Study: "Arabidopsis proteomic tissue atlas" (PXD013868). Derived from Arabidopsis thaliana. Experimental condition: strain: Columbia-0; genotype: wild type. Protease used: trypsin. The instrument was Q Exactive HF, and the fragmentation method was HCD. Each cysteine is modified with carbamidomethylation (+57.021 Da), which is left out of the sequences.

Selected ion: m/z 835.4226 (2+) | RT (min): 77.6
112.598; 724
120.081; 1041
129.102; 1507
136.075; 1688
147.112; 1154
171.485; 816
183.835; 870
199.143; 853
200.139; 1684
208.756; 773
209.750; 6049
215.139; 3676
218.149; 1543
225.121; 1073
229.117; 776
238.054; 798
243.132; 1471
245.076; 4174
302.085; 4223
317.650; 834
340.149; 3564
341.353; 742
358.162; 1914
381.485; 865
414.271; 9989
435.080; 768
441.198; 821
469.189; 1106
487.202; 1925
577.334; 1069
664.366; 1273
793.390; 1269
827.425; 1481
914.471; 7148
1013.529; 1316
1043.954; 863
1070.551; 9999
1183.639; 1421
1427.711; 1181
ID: ELDELGVSYSYPVAK [very strong]
PTMs: none | Intensity explained: 74%
Identified fragments: y1-H2O 129.102 | imm Y 136.075 | y1 147.112 | y2-H2O 200.139 | a2 215.139 | y2 218.149 | b2-H2O 225.121 | internal-LD 229.117 | b2 243.132 | internal-DE 245.076 | b3-H2O 340.149 | b3 358.162 | y4 414.271 | b4-H2O 469.189 | b4 487.202 | y5 577.334 | y6 664.366 | y7 827.425 | y8 914.471 | y9 1013.529 | y10 1070.551 | y11 1183.639 | y13 1427.711